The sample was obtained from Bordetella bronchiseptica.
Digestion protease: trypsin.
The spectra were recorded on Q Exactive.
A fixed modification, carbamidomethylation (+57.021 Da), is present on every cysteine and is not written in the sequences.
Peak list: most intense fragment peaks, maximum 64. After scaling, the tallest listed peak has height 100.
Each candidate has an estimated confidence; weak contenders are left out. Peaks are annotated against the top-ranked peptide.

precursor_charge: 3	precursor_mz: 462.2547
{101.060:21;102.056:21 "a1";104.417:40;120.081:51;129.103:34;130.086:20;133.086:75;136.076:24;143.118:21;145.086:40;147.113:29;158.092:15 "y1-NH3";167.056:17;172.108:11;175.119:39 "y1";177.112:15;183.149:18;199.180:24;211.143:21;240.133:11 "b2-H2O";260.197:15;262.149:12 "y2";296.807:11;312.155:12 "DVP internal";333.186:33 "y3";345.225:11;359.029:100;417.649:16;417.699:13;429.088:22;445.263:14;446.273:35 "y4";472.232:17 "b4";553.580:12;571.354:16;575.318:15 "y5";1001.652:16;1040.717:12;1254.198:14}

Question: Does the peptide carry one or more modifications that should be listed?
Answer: Modifications to report: none.

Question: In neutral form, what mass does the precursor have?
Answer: 1383.742 Da = 3 × (m/z − 1.00728).

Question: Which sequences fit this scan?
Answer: EKDVPGLAELASR
Chance of being right: 99%

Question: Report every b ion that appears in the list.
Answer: b4.

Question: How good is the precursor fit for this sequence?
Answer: Calculated m/z 462.2525 implies an error of +4.7 ppm.

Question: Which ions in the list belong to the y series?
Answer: y1, y2, y3, y4 and y5.